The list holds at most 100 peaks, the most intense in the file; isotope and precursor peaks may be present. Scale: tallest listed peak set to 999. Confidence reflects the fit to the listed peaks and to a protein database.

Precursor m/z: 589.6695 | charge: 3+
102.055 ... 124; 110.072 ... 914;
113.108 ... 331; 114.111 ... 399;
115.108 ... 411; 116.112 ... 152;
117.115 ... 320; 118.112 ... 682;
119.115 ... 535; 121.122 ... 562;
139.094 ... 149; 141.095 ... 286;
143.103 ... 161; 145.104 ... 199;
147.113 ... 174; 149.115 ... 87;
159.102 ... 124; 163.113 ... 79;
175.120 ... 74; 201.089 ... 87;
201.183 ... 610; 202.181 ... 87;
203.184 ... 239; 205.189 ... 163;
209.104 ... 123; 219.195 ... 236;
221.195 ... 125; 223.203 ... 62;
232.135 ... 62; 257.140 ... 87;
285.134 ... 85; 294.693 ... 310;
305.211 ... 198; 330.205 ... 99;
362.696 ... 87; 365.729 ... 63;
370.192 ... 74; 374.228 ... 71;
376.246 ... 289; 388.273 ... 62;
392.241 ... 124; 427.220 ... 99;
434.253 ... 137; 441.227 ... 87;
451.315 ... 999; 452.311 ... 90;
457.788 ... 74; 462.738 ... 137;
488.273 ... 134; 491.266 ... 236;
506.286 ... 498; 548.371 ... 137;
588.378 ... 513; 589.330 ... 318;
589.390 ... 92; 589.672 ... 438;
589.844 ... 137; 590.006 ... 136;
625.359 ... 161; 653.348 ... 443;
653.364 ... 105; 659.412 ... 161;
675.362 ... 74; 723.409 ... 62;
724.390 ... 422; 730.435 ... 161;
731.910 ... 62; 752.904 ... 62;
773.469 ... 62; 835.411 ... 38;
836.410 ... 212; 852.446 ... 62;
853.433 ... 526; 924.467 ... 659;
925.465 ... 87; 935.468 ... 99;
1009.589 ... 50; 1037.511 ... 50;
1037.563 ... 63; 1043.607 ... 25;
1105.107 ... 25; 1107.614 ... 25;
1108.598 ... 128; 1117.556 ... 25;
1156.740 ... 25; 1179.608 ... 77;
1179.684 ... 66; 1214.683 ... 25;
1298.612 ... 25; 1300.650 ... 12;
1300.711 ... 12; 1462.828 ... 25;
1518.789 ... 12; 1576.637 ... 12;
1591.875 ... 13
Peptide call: [iTRAQ8plex]-SNFAEALAAHK[iTRAQ8plex] (0.99)
Mods: an iTRAQ 8-plex tag on the N-terminus and an iTRAQ 8-plex tag on K11
Calculated mass: 1765.9936 Da
Precursor error: -3.9 ppm
Intensity explained: 62%
Cleavages seen: 10 of 10
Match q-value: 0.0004
Organism: Homo sapiens
Order taken from the database: none
Marked peaks: 102.06 = immonium E, 110.07 = immonium H, 113.11 = tag reporter, 114.11 = tag reporter, 115.11 = tag reporter, 116.11 = tag reporter, 117.12 = tag reporter, 118.11 = tag reporter, 119.12 = tag reporter, 121.12 = tag reporter, 209.10 = internal AH, 294.69 = y2++, 305.21 = tag ion, 330.21 = y3++, 365.73 = y4++, 392.24 = b1, 451.32 = y1, 457.79 = y6++, 488.27 = b2-H2O, 506.29 = b2, 589.67 = precursor+++, 590.01 = precursor+++ iso1, 625.36 = a3, 653.35 = b3, 659.41 = y3, 724.39 = b4, 730.44 = y4, 835.41 = b5-H2O, 836.41 = b5-NH3, 853.43 = b5, 924.47 = b6, 925.47 = b6 iso1, 1037.56 = b7, 1043.61 = y7, 1108.60 = b8, 1179.61 = b9

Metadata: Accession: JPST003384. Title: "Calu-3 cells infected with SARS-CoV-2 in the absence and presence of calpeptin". The sample originates from Homo sapiens. The sample: strain: Calu-3; material: cells. Proteolytic enzyme: trypsin. Instrument used: TripleTOF 5600.